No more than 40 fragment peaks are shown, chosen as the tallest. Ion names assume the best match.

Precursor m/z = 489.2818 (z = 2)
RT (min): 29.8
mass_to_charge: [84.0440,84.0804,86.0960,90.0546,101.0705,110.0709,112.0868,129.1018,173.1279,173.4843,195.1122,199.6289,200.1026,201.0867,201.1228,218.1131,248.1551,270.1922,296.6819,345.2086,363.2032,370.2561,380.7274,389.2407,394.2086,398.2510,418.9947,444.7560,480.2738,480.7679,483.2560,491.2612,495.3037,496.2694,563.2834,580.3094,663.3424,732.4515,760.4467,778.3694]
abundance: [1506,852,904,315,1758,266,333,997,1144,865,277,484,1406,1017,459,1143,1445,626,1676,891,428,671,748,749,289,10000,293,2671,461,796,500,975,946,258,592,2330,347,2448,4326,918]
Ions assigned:
90.0546,y1 +A
218.1131,y2 +Q
483.2560,y5 +PPA
580.3094,y6 +P
270.1922,b2 +RL
398.2510,b3 +Q
495.3037,b4 +P
248.1551,b4++
296.6819,b5++ +P
345.2086,b6++ +P
760.4467,b7 +A
380.7274,b7++
444.7560,b8++ +Q
200.1026,y2-H2O
201.0867,y2-NH3
563.2834,y6-NH3
370.2561,a3
732.4515,a7
480.2738,prec-H2O++
480.7679,prec-NH3++
195.1122,PP internal
363.2032,PPPA internal
394.2086,PPAQ internal
491.2612,PPPAQ internal
84.0440,immonium Q-NH3
86.0960,immonium L/I
101.0705,immonium Q
112.0868,immonium R-NH3
Leading candidate: RLQPPPAQA
How sure: 99%
Other possibilities: n/a
PTMs: none; Formula: C43H72N14O12; Precursor mass error: +3.7 ppm; Bonds covered: 7 of 8; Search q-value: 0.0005; Observed mass: 976.549 Da; Stretches of unproven order: R1-L2

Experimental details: Derived from Homo sapiens. No protease was used to prepare these peptides. MS instrument: Orbitrap Fusion | fragmentation: HCD.